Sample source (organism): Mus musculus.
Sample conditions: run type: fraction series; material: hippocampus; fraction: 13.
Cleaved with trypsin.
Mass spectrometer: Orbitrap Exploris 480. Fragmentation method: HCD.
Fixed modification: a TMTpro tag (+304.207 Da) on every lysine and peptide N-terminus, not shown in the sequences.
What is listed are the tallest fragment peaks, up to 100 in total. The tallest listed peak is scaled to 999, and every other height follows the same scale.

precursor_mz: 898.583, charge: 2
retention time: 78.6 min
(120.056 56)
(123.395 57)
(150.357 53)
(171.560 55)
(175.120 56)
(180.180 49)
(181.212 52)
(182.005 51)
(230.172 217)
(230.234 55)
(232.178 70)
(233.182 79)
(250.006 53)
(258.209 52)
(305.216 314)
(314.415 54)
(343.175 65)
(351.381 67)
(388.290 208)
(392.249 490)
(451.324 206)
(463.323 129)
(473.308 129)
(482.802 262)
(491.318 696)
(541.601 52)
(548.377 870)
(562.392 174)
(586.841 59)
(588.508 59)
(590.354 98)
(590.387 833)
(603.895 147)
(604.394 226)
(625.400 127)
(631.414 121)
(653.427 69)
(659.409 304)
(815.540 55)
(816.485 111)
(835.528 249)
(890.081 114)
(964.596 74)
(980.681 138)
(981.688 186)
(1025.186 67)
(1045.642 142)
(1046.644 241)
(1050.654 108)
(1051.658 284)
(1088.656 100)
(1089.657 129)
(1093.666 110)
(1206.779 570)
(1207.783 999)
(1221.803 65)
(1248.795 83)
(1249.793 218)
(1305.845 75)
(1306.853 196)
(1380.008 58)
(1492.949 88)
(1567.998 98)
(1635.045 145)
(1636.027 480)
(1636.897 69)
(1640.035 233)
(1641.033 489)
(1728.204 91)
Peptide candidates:
* SVVPEKPK (prob. 95%)
Modified residues: only the fixed ones | Theoretical neutral mass: 1795.1389 Da | Explained intensity: 42% | Bond coverage: 6 of 7 | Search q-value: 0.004 | Source protein: Gamma-aminobutyric acid receptor subunit alpha-1 (Gabra1, P62812) | Location: 347-354 | Precursor neutral mass: 1795.151 Da | Residues the ladder does not order: P4-E5
Identified fragments: [(305.22, "whole tag"), (392.25, "b1"), (451.32, "y1"), (463.32, "a2"), (473.31, "b2-H2O"), (491.32, "b2"), (548.38, "y2"), (562.39, "a3"), (590.39, "b3"), (603.90, "y5²⁺"), (653.43, "y6²⁺"), (659.41, "int. PEK"), (816.49, "b5"), (980.68, "y3"), (1206.78, "y5"), (1248.80, "b6"), (1305.85, "y6")]